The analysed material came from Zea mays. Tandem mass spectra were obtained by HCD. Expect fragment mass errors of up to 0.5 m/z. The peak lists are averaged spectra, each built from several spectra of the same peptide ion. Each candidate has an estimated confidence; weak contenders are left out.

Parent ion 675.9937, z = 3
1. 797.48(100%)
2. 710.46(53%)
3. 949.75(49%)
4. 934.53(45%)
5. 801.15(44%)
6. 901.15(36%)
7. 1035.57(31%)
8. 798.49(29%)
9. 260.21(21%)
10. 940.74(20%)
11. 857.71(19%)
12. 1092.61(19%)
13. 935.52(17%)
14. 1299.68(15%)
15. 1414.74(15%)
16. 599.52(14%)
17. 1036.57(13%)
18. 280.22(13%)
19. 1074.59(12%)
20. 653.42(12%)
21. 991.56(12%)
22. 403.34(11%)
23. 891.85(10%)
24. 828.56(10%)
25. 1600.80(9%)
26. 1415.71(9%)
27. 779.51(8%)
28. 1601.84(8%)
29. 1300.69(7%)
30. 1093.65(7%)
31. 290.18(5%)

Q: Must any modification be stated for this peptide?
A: No, nothing to report.

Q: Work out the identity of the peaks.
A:
- y2, 290.18
- y3, 403.34
- y5, 653.42
- y6, 710.46
- y7-H2O, 779.51
- y7, 797.48
- y7+i, 798.49
- y13²⁺, 801.15
- b7, 828.56
- y14²⁺, 857.71
- y15²⁺, 901.15
- y8, 934.53
- y8+i, 935.52
- y16-H2O²⁺, 940.74
- y16²⁺, 949.75
- b8, 991.56
- y9, 1035.57
- y9+i, 1036.57
- b9-H2O, 1074.59
- b9, 1092.61
- b9+i, 1093.65
- y11, 1299.68
- y11+i, 1300.69
- y12, 1414.74
- y12+i, 1415.71
- y13, 1600.80
- y13+i, 1601.84

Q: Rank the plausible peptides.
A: KPSIWDTYTHSGYSIDR [firm]

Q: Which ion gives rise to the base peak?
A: The signal at m/z 797.48 is annotated y7: the last 7 residues (SGYSIDR), charge 1+.

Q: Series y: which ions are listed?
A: y2, y3, y5, y6, y7, y8, y9, y11, y12, y13, y14, y15 and y16.

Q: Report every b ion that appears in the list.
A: b7, b8 and b9.